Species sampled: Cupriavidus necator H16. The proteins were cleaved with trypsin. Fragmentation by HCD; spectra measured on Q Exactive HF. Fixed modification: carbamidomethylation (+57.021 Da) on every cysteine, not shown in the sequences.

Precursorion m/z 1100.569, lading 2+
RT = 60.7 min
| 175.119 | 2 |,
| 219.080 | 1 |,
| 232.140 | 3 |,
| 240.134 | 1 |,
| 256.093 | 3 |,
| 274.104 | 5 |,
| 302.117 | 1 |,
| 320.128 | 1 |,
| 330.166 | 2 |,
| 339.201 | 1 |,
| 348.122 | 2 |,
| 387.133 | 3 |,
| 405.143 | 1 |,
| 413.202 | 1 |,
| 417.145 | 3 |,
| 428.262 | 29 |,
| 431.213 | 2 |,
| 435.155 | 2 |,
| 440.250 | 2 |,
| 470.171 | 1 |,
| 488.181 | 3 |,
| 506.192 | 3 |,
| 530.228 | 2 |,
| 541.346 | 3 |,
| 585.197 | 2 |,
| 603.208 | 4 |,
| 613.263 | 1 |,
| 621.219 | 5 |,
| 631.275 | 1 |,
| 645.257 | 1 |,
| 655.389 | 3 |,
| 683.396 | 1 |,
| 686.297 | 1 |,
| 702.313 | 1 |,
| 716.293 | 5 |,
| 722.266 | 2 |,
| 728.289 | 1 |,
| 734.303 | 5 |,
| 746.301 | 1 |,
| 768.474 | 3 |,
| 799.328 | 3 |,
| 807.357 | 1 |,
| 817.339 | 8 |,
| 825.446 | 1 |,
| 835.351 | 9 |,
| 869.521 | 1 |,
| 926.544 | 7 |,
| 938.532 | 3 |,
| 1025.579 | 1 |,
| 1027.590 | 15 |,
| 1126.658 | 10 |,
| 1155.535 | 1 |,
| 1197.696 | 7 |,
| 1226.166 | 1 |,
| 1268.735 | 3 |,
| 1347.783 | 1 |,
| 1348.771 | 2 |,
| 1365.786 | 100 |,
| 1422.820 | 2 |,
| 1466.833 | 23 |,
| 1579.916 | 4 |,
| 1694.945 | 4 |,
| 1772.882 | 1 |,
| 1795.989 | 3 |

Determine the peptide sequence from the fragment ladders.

With m/z 1100.569 and charge 2+, the precursor has a neutral mass of 2199.123 Da.

The y-ion series, read from the C-terminus, with a start of 19.018 (water plus a proton):
y1 175.119: +156.101 = R
y2 232.140: +57.021 = G
y4 428.262: +196.122 = maybe P + V; order not shown
y5 541.346: +113.084 = L/I
y6 655.389: +114.043 = N
y7 768.474: +113.085 = L/I
y8 869.521: +101.047 = T
y9 926.544: +57.023 = G
y10 1027.590: +101.046 = T
y11 1126.658: +99.068 = V
y12 1197.696: +71.038 = A
y13 1268.735: +71.039 = A
y14 1365.786: +97.051 = P
y15 1466.833: +101.047 = T
y16 1579.916: +113.083 = L/I
y17 1694.945: +115.029 = D
y18 1795.989: +101.044 = T
Between the last y ion and the whole peptide (MH+): 404.14 = a gap, left open

We read the b series from the N-terminus, starting from a proton (1.007):
b ion 274.104: +273.097 = maybe C(+57.02) + L/I, or S + W; order not shown
b ion 405.143: +131.039 = M
b ion 506.192: +101.049 = T
b ion 621.219: +115.027 = D
b ion 734.303: +113.084 = L/I
b ion 835.351: +101.048 = T
b ion 1772.882: +937.531 = a gap, left open

These singly charged ions give only part of the sequence: [273.097]MTDLTPAAVTGTLNL[196.122]GR. Each L may be isoleucine.

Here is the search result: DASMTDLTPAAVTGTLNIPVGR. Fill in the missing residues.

The gap of 273.097 is DAS, calculated 273.096.
The gap of 196.122 is PV, calculated 196.121.
The whole peptide comes to 2199.121 Da, against 2199.123 measured.

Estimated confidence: high
Ion assignments: {"y1": 175.119, "y2": 232.140, "y4": 428.262, "y5": 541.346, "y6": 655.389, "y7": 768.474, "y8": 869.521, "y9": 926.544, "y10": 1027.590, "y11": 1126.658, "y12": 1197.696, "y13": 1268.735, "y14": 1365.786, "y14^2": 683.396, "y15": 1466.833, "y16": 1579.916, "y17": 1694.945, "y18": 1795.989, "b3": 274.104, "b4": 405.143, "b5": 506.192, "b6": 621.219, "b7": 734.303, "b8": 835.351, "b18": 1772.882, "y14-H2O": 1347.783, "y14-NH3": 1348.771, "b3-H2O": 256.093, "b4-H2O": 387.133, "b5-H2O": 488.181, "b6-H2O": 603.208, "b7-H2O": 716.293, "b8-H2O": 817.339, "b12-H2O": 1155.535, "a8": 807.357, "SM internal": 219.080, "PAA internal": 240.134, "SMT-H2O internal": 302.117, "SMT internal": 320.128, "TDL internal": 330.166, "PAAV internal": 339.201, "MTD internal": 348.122, "TDLT internal": 431.213, "SMTD internal": 435.155, "PAAVT internal": 440.250}